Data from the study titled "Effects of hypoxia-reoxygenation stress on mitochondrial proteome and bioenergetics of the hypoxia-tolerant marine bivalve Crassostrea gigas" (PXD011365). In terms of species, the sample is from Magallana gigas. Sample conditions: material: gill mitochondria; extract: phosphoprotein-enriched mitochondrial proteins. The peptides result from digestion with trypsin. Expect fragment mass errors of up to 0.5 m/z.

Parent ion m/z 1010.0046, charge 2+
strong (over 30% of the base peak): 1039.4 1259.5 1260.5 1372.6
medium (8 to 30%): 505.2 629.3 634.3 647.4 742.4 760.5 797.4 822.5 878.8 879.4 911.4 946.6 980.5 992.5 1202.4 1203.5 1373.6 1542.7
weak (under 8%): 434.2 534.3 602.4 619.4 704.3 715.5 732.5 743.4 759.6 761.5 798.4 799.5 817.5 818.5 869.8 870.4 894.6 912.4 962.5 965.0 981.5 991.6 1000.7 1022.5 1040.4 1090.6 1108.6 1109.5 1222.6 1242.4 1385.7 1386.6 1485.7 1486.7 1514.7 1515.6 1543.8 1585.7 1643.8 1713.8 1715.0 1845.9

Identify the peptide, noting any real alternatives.
YVLTGLLGYQNYEAQMR
Estimated confidence: 0.99

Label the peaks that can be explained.
434.2 is y3, 505.2 is y4, 634.3 is y5, 797.4 is y6, 911.4 is y7, 1039.4 is y8, 1202.4 is y9, 1259.5 is y10, 1372.6 is y11, 1485.7 is y12, 1542.7 is y13, 1643.8 is y14, 822.5 is y14++, 878.8 is y15++, 534.3 is b5, 647.4 is b6, 760.5 is b7, 817.5 is b8, 980.5 is b9, 1108.6 is b10, 1222.6 is b11, 1385.7 is b12, 1514.7 is b13, 1585.7 is b14, 1713.8 is b15, 1022.5 is y8-NH3, 1242.4 is y10-NH3, 629.3 is b6-H2O, 742.4 is b7-H2O, 799.5 is b8-H2O, 962.5 is b9-H2O, 1090.6 is b10-H2O, 619.4 is a6, 732.5 is a7, 761.5 is b7 13C, 798.4 is y6 13C, 818.5 is b8 13C, 912.4 is y7 13C, 981.5 is b9 13C, 1040.4 is y8 13C, 1109.5 is b10 13C, 1203.5 is y9 13C, 1260.5 is y10 13C, 1373.6 is y11 13C, 1386.6 is b12 13C, 1515.6 is b13 13C, 1543.8 is y13 13C, 1715.0 is b15 13C

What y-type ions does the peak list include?
y3, y4, y5, y6, y7, y8, y9, y10, y11, y12, y13, y14 and y15.